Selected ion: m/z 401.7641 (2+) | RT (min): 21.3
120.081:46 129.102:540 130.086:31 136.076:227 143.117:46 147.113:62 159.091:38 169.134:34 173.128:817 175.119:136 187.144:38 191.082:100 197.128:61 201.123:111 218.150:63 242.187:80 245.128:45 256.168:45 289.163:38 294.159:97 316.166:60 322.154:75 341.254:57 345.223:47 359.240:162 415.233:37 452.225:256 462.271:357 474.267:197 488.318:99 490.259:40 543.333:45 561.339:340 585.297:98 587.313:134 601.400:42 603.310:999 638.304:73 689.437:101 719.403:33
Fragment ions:
| m/z | ion |
|---|---|
| 147.113 | y1+ +K |
| 218.150 | y2+ +A |
| 462.271 | y4+ +PF |
| 561.339 | y5+ +V |
| 689.437 | y6+ +K |
| 345.223 | y6++ |
| 242.187 | b2+ +LK |
| 341.254 | b3+ +V |
| 129.102 | y1-H2O+ |
| 130.086 | y1-NH3+ |
| 201.123 | y2-NH3+ |
| 316.166 | internal PFA |
| 415.233 | internal VPFA |
| 120.081 | immonium F |
Assignment: LKVPFAK (0.99)
PTMs: none
Molecular formula: C40H67N9O8
Calculated mass: 801.5113 Da
Share of listed intensity explained: 33%
Backbone bonds with an ion: 5 of 6
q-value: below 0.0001
Source protein: Permease YjgP/YjgQ family protein (Celly_3036, F0RDB1)
Location: 204-210
Neutral mass: 801.514 Da
Order taken from the database: P4-F5

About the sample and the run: Organisms in this study: Cellulophaga lytica and Pseudosulfitobacter pseudonitzschiae. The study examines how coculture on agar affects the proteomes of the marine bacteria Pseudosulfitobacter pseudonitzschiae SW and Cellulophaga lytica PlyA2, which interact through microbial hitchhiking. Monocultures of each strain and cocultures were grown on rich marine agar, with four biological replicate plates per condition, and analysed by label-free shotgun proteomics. The sample: material: cells from agar colonies; medium: RMAR agar (1.2% agar). Proteins were subjected to digestion with trypsin. Fragmentation was carried out by HCD, with Orbitrap Exploris 480 as the instrument.